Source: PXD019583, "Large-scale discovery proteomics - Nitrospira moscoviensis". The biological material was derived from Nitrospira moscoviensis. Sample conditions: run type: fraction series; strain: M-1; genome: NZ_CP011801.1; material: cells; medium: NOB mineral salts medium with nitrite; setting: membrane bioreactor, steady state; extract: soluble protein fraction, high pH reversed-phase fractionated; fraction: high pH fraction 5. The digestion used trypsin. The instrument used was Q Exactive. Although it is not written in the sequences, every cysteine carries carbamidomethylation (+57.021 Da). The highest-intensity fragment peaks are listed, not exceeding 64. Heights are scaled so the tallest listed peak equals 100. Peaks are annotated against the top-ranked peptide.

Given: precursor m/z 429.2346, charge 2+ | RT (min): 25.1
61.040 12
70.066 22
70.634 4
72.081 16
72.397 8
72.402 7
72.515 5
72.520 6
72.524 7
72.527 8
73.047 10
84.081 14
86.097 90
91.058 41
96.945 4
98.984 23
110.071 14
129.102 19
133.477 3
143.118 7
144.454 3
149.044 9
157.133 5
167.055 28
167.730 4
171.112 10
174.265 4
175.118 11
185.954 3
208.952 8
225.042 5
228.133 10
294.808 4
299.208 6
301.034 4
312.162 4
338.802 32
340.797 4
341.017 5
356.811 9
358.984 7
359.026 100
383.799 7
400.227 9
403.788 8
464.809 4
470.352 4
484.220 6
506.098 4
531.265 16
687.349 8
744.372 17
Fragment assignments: 86.10: immonium L/I, 70.07: immonium P, 744.37: y8, 72.08: immonium V, 531.27: y5, 175.12: y1, 171.11: b2, 228.13: b3, 400.23: y4, 687.35: y7, 143.12: a2, 312.16: y3-NH3
Matches:
1) LGGVMAGPR	secure
PTMs: none; Elemental formula: C36H64N12O10S; Calculated monoisotopic mass: 856.4589 Da; Cleavages seen: 6 of 8; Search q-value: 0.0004; Organism: Nitrospira moscoviensis; Stretches of unproven order: A6-P8